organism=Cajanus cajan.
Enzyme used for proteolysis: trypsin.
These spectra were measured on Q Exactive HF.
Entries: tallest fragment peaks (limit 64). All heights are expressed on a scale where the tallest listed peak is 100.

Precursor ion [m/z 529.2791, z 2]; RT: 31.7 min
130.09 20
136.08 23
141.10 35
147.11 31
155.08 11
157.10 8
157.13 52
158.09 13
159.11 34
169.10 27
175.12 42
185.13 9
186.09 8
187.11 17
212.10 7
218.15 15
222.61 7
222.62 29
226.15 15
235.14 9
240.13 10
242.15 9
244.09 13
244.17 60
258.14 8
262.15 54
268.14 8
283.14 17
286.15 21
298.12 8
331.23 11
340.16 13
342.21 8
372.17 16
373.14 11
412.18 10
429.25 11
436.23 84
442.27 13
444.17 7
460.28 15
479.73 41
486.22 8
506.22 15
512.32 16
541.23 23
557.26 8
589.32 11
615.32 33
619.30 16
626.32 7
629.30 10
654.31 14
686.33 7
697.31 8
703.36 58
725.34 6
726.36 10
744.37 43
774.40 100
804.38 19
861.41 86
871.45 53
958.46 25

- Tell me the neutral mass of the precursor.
  1056.544 Da = 2 × (m/z − 1.00728).

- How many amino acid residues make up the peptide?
  The peptide is 10 residues long.

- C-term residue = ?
  Lysine [K].

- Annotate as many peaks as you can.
  y1 +K 147.11 | y2 +A 218.15 | y3 +L 331.23 | y4 +E 460.28 | y5 +E 589.32 | y6 +N 703.36 | y7 +A 774.40 | y8 +P 871.45 | y8 2+ 436.23 | b2 +VS 187.11 | y1-NH3 130.09 | y4-H2O 442.27 | y6-NH3 686.33 | b2-H2O 169.10 | a2 159.11 | PAN internal 283.14 | NEE internal 373.14 | PANE internal 412.18 | ANEE internal 444.17 | NEEL internal 486.22 | PANEE internal 541.23 | PANEEL internal 654.31

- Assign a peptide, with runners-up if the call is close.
  1. VSPANEELAK [99%]

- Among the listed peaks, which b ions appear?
  b2.

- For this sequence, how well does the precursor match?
  The deviation from the calculated m/z of 529.2798 is -1.4 ppm.

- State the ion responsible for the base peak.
  The ion y7 gives the peak at m/z 774.40; it corresponds to the last 7 residues (ANEELAK), charge 1+.